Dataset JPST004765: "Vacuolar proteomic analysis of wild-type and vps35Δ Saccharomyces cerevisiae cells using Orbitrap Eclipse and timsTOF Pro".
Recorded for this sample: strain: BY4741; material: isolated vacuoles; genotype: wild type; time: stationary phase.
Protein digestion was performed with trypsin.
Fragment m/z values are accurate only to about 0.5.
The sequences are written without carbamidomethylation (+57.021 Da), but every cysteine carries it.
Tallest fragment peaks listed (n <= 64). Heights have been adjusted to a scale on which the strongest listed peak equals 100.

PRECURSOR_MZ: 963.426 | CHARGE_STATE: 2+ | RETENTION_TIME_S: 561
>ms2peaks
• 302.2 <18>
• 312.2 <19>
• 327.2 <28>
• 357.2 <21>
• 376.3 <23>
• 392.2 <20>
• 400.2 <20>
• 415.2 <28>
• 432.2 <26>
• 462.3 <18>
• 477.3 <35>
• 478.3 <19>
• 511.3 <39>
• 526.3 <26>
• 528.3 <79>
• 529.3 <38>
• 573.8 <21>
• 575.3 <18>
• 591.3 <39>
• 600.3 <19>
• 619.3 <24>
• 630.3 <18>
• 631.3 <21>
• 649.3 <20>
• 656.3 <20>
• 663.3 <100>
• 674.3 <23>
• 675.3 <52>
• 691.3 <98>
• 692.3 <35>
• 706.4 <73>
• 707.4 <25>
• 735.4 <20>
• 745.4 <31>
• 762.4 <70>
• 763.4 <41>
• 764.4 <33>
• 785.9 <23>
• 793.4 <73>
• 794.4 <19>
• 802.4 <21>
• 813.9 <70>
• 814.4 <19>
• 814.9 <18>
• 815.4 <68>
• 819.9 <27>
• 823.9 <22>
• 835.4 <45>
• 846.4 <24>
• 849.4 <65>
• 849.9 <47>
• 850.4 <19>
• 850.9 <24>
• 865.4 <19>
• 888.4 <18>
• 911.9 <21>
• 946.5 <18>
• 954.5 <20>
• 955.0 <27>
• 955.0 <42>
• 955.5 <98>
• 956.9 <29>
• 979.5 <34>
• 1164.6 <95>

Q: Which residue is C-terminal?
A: The residue is lysine (K).

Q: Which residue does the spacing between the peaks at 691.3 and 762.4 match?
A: The interval measures 71.1 and matches alanine (A), residue mass 71.0.

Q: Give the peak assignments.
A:
376.3  y3
477.3  y4
591.3  y5
706.4  y6
793.4  y7
1164.6  y11
813.9  y16 2+
849.4  y17 2+
357.2  b4
528.3  b6
691.3  b7
762.4  b8
846.4  y8-H2O
511.3  b6-NH3
674.3  b7-NH3
745.4  b8-NH3
815.4  b9-H2O
663.3  a7
954.5  parent-H2O 2+
529.3  b6 13C
692.3  b7 13C
707.4  y6 13C
763.4  b8 13C
794.4  y7 13C

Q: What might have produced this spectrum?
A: DIAGGNYAADNASDNTQTK
Estimated probability: 99%
Close rivals: none in contention

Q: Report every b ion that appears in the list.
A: b4, b6, b7 and b8.

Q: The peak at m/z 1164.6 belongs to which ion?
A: m/z 1164.6 = y11; the last 11 residues (ADNASDNTQTK), charge 1+.